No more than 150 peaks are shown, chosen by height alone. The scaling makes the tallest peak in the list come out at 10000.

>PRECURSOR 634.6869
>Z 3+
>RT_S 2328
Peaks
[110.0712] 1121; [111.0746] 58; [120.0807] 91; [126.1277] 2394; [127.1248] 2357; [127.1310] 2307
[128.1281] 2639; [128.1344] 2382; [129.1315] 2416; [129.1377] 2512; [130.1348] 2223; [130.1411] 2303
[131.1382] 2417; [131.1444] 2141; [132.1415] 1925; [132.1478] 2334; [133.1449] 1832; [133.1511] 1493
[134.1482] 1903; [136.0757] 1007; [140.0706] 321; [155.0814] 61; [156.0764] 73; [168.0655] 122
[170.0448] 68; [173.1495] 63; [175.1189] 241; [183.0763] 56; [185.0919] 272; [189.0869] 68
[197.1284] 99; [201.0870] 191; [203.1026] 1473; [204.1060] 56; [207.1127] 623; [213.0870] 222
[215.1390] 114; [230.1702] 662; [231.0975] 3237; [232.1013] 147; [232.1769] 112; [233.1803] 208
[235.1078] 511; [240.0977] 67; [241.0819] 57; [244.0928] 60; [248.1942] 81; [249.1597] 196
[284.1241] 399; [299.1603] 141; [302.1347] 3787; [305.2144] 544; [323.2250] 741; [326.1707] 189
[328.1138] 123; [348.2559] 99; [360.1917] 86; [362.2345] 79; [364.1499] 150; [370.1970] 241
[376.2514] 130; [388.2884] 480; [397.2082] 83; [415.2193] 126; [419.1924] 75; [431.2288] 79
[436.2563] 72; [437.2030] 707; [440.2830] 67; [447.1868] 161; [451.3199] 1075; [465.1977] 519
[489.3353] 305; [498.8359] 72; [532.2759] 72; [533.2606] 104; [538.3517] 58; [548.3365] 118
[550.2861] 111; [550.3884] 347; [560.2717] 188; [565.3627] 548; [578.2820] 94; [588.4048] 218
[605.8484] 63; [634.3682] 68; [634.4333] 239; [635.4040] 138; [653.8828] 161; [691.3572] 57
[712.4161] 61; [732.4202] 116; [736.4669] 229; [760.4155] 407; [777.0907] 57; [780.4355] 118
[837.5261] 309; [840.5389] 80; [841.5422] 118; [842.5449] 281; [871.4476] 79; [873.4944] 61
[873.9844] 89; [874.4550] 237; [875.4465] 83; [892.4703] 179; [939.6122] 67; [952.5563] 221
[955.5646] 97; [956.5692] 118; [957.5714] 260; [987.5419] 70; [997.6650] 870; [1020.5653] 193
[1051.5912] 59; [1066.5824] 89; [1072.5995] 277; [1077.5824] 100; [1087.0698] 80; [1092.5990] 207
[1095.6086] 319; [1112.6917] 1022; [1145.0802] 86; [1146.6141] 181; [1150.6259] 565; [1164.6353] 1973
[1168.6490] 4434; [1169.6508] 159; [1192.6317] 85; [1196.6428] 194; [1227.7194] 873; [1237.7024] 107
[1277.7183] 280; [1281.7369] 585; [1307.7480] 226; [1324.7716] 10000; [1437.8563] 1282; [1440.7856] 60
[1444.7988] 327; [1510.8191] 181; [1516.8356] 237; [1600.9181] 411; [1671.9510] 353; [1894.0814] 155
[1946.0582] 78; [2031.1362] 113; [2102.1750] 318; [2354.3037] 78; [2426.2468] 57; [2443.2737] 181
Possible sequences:
  TEAYLPDDK(+304.21)NK(+304.21) - very strong, 99%
Molecular formula: C72[13C]14H138N16[15N]4O27; Backbone bonds with an ion: 9 of 10
Annotated peaks:
y1: 451.3199
y2: 565.3627
y3: 997.6650
y4: 1112.6917
y5: 1227.7194
y6: 1324.7716
y7: 1437.8563
y8: 1600.9181
y9: 1671.9510
b2: 231.0975
b3: 302.1347
b4: 465.1977
b5: 578.2820
y2-NH3: 548.3365
y5-NH3(2+): 605.8484
y6-NH3: 1307.7480
y6-H2O(2+): 653.8828
b2-H2O: 213.0870
b3-H2O: 284.1241
b4-H2O: 447.1868
b5-H2O: 560.2717
a2: 203.1026
a4: 437.2030
a5: 550.2861
internal-EA-H2O: 183.0763
internal-EA: 201.0870
internal-AY-CO: 207.1127
internal-AY: 235.1078
internal-LPD: 326.1707
internal-PDD: 328.1138
internal-EAY: 364.1499
internal-PDDK(+304.21): 760.4155
internal-PDDK(+304.21)N: 874.4550
Imm-Y: 136.0757
tag ion: 305.2144
tag reporter: 126.1277
tag reporter: 127.1248
tag reporter: 127.1310
tag reporter: 128.1281
tag reporter: 128.1344
tag reporter: 129.1315
tag reporter: 129.1377
tag reporter: 130.1348
tag reporter: 130.1411
tag reporter: 131.1382
tag reporter: 131.1444
tag reporter: 132.1415
tag reporter: 132.1478
tag reporter: 133.1449
tag reporter: 133.1511
tag reporter: 134.1482
a2 isotope: 204.1060
b2 isotope: 232.1013

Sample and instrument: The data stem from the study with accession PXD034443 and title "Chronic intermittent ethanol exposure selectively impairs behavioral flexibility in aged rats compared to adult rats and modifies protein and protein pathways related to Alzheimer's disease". The origin of the sample is Rattus norvegicus. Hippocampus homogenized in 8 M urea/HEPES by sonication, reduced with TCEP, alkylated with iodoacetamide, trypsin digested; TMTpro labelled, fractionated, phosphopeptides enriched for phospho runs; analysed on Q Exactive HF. Recorded for this sample: material: hippocampus; time: young adult (8 weeks old at start); tmt mix: ethanol gavage and water gavage rats; fraction: 16. The digesting enzyme was trypsin. Instrument | Q Exactive HF.